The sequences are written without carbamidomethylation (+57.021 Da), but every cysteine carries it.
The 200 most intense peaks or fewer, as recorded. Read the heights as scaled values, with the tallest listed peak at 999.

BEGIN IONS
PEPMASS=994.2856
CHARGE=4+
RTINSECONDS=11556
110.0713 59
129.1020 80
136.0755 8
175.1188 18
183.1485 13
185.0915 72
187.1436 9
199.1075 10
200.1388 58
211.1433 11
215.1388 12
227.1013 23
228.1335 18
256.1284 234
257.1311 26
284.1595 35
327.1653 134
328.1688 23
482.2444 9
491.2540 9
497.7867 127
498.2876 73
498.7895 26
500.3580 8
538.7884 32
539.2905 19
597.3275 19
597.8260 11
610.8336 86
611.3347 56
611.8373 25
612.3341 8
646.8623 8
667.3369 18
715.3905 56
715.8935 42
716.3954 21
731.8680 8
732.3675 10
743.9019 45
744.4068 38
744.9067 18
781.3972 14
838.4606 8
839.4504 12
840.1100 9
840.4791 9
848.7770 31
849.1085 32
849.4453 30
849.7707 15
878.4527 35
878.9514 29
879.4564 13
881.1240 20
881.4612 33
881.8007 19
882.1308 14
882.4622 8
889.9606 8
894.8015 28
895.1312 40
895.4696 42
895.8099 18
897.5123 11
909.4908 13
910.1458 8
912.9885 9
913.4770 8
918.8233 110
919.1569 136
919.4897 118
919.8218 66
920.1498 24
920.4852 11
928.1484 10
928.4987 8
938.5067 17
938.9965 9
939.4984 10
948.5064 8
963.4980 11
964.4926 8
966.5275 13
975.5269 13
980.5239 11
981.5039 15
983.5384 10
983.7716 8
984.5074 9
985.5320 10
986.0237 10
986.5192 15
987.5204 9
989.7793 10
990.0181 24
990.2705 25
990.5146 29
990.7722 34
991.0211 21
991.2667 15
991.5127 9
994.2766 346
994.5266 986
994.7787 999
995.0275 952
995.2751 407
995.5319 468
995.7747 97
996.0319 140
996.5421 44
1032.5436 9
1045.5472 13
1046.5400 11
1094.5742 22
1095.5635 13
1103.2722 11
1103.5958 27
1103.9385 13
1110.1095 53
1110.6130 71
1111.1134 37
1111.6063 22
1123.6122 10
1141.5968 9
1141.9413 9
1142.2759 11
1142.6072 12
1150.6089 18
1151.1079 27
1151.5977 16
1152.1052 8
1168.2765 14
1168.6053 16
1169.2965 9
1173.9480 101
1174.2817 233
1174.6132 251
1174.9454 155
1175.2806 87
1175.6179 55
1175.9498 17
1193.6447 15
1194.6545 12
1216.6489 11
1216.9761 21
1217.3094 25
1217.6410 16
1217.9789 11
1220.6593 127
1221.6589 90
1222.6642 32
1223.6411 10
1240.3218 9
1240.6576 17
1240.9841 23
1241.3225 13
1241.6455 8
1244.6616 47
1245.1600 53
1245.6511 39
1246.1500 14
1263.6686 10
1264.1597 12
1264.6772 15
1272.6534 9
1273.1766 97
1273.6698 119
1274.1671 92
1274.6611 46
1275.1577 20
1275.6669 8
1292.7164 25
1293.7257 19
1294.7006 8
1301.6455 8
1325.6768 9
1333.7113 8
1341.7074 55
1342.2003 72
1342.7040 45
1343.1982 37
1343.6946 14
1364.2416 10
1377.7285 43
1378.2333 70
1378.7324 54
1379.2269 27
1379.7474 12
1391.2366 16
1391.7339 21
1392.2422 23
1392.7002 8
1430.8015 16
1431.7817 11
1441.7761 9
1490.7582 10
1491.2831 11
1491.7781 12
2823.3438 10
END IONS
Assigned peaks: 175.1188 y1 +R, 500.3580 y4 +VLL, 840.4791 y7 +PNE, 897.5123 y8 +G, 497.7867 y9^2+ +P, 1123.6122 y10 +E, 1220.6593 y11 +P, 610.8336 y11^2+, 1430.8015 y13 +PI, 975.5269 y17^2+, 1110.1095 y19^2+ +LR, 1244.6616 y22^2+ +PGD, 1273.1766 y23^2+ +G, 1341.7074 y24^2+ +H, 894.8015 y24^3+, 1391.2366 y25^2+ +V, 1103.2722 y30^3+, 1263.6686 y35^3+, 667.3369 b7, 781.3972 b8 +N, 981.5039 b10 +LS, 491.2540 b10^2+, 1094.5742 b11 +L, 1193.6447 b12 +V, 597.3275 b12^2+, 1292.7164 b13 +V, 646.8623 b13^2+, 715.3905 b14^2+ +H, 743.9019 b15^2+ +G, 878.4527 b18^2+ +PGD, 1272.6534 b24^2+, 848.7770 b24^3+, 881.1240 b25^3+ +P, 1377.7285 b26^2+ +I, 918.8233 b26^3+, 1490.7582 b28^2+ +PE, 1045.5472 b30^3+ +PG, 966.5275 y17-H2O^2+, 1264.6772 y23-NH3^2+, 1431.7817 y26-H2O^2+, 963.4980 b10-H2O, 482.2444 b10-H2O^2+, 538.7884 b11-H2O^2+, 989.7793 precursor-H2O^4+, 990.0181 precursor-NH3^4+, 994.2766 precursor^4+, 183.1485 int(PI-CO), 199.1075 int(PE-CO), 200.1388 int(AK), 211.1433 int(PI), 227.1013 int(PE), 228.1335 int(NL), 539.2905 int(PGDLR), 110.0713 imm(H), 136.0755 imm(Y), 498.2876 y9^2+ 13C, 498.7895 y9^2+ 13C2, 597.8260 b12^2+ 13C, 611.3347 y11^2+ 13C, 611.8373 y11^2+ 13C2, 612.3341 y11^2+ 13C3, 715.8935 b14^2+ 13C, 716.3954 b14^2+ 13C2, 744.4068 b15^2+ 13C, 744.9067 b15^2+ 13C2, 849.1085 b24^3+ 13C, 849.4453 b24^3+ 13C2, 878.9514 b18^2+ 13C, 879.4564 b18^2+ 13C2, 881.4612 b25^3+ 13C, 881.8007 b25^3+ 13C2, 882.1308 b25^3+ 13C3, 895.1312 y24^3+ 13C, 895.4696 y24^3+ 13C2, 895.8099 y24^3+ 13C3, 919.1569 b26^3+ 13C, 919.4897 b26^3+ 13C2, 919.8218 b26^3+ 13C3, 990.2705 precursor-NH3^4+ 13C, 990.5146 precursor-NH3^4+ 13C2, 990.7722 precursor-NH3^4+ 13C3, 994.5266 precursor^4+ 13C, 994.7787 precursor^4+ 13C2, 995.0275 precursor^4+ 13C3, 1110.6130 y19^2+ 13C, 1111.1134 y19^2+ 13C2, 1111.6063 y19^2+ 13C3, 1194.6545 b12 13C, 1221.6589 y11 13C, 1222.6642 y11 13C2, 1245.1600 y22^2+ 13C, 1245.6511 y22^2+ 13C2, 1246.1500 y22^2+ 13C3, 1273.6698 y23^2+ 13C, 1274.1671 y23^2+ 13C2, 1274.6611 y23^2+ 13C3, 1293.7257 b13 13C, 1342.2003 y24^2+ 13C, 1342.7040 y24^2+ 13C2, 1343.1982 y24^2+ 13C3, 1378.2333 b26^2+ 13C, 1378.7324 b26^2+ 13C2, 1379.2269 b26^2+ 13C3, 1391.7339 y25^2+ 13C, 1392.2422 y25^2+ 13C2
Peptide matches: {"(carb)-AAAAKPNNLSLVVHGPGDLRLENYPIPEPGPNEVLLR": 0.99}
Modifications: carbamylation on the N-terminus; Molecular formula: C177H285N51O53; Mass error: -1.0 ppm; Explained intensity: 66%; Neutral mass: 3973.113 Da; Order not shown by the fragments: A1-A2, A3-N7, L9-S10, P16-D18, L19-R20, L21-Y24, P31-E33, V34-L36

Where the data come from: This one is from Homo sapiens. The sample: material: prostate tissue (FFPE radical prostatectomy); extract: whole cell protein extract, SAX fractionated; method: Super-SILAC spike-in reference, Q Exactive. Protein cleavage by trypsin. For these spectra the fragmentation method was HCD.